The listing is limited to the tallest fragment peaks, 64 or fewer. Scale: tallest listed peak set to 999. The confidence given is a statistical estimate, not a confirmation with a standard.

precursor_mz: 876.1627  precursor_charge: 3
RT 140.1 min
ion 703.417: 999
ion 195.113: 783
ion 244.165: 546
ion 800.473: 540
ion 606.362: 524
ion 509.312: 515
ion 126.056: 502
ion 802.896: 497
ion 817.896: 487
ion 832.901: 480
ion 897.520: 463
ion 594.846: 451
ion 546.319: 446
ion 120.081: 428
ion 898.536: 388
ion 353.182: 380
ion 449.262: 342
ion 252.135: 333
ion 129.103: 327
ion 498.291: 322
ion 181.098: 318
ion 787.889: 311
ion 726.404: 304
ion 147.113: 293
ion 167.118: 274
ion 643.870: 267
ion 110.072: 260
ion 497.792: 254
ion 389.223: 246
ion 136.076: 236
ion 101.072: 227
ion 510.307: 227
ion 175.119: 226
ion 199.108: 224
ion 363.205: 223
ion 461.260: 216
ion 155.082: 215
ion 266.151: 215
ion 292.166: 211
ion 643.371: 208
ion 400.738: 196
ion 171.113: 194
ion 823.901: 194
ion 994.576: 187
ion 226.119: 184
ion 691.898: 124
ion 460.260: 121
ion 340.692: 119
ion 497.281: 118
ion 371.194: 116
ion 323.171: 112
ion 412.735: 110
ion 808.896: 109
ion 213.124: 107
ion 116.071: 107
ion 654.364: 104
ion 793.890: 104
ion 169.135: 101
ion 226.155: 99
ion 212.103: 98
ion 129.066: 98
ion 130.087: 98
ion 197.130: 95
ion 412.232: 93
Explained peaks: 147.11 [y1], 244.17 [y2], 509.31 [y5], 606.36 [y6], 703.42 [y7], 800.47 [y8], 400.74 [y8^2+], 897.52 [y9], 449.26 [y9^2+], 994.58 [y10], 497.79 [y10^2+], 546.32 [y11^2+], 594.85 [y12^2+], 643.37 [y13^2+], 691.90 [y14^2+], 129.07 [b2], 129.10 [y1-H2O], 130.09 [y1-NH3], 226.16 [y2-H2O], 101.07 [a2], 266.15 [internal PPA], 292.17 [internal PPP], 363.21 [internal PPPA], 371.19 [internal PTAT], 389.22 [internal PPPP], 460.26 [internal PPPPA], 643.87 [y13^2+ iso1]
Match: GAVPTATIIEPPPPPPPPPPPPPPAPK
Posterior probability: 99%
Runners-up: none found
Formula: C127H196N28O32 | Precursor mass error: +3.5 ppm | Backbone bonds with an ion: 13 of 26 | Measured neutral mass: 2625.466 Da | Stretches of unproven order: G1-A2, V3-P13, P23-A25

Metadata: Taxonomy: Homo sapiens. Experimental condition: strain: HUVEC (primary human umbilical vein endothelial cells); material: endothelial cells; treatment: interleukin 1-beta; extract: nuclear protein fraction; method: label-free DDA, Q Exactive. Cleaved with trypsin. Ion dissociation was performed by HCD.